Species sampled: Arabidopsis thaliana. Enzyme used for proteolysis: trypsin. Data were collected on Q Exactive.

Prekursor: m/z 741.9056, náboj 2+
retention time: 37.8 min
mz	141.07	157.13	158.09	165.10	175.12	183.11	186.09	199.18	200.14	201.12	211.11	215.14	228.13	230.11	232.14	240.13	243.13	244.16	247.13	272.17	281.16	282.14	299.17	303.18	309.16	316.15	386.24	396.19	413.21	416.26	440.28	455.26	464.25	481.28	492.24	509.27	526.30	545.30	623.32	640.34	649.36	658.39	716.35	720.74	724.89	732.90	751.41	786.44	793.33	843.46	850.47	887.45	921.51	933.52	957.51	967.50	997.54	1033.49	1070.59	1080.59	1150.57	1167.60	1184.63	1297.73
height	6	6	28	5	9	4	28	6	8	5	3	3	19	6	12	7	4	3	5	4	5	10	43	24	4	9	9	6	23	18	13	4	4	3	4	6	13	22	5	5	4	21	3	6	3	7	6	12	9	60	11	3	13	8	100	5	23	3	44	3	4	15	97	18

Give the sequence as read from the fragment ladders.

From precursor m/z 741.9056 and charge 2+, the neutral mass comes to 1481.797 Da.

y-ion series, C-terminus onward, starting at 19.018 (water plus a proton):
y1 175.12: +156.10 = R
y2 232.14: +57.02 = G
y3 303.18: +71.04 = A
y4 416.26: +113.08 = L/I
y5 545.30: +129.04 = E
y6 658.39: +113.09 = L/I
y7 786.44: +128.05 = Q
y8 843.46: +57.02 = G
y9 957.51: +114.05 = N
y10 1070.59: +113.08 = L/I
y11 1184.63: +114.04 = N
Gap from the last y ion to MH+: 298.17 = an unresolved gap

The b series is read from the N-terminus and starts from a proton (1.007):
b2 186.09: +185.08 = a gap that could be A + N, or G + Q
b3 299.17: +113.08 = L/I
b4 413.21: +114.04 = N
b5 526.30: +113.09 = L/I
b6 640.34: +114.04 = N

Result: [gap 185.08]LNLNGQLELAGR, incomplete where a mass is shown. Read L as L or I.

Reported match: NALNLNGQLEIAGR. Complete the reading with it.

185.08: NA, 185.080 by calculation
The peptide's calculated mass is 1481.795 Da.

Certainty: 0.99
Ion assignments:
y9	957.51
y11	1184.63
y8	843.46
y10	1070.59
b3	299.17
a2	158.09
b2	186.09
y3	303.18
b4	413.21
y5	545.30
y6	658.39
int(LN)	228.13
y4	416.26
y11-NH3	1167.60
b5	526.30
y2	232.14
y7	786.44
b3-NH3	282.14
y1	175.12
int(LN-CO)	200.14
parent-H2O²⁺	732.90
b5-NH3	509.27
b4-NH3	396.19
b3-H2O	281.16
b6	640.34
y12²⁺	649.36
int(LE)	243.13
int(LNLN)	455.26
int(LE-CO)	215.14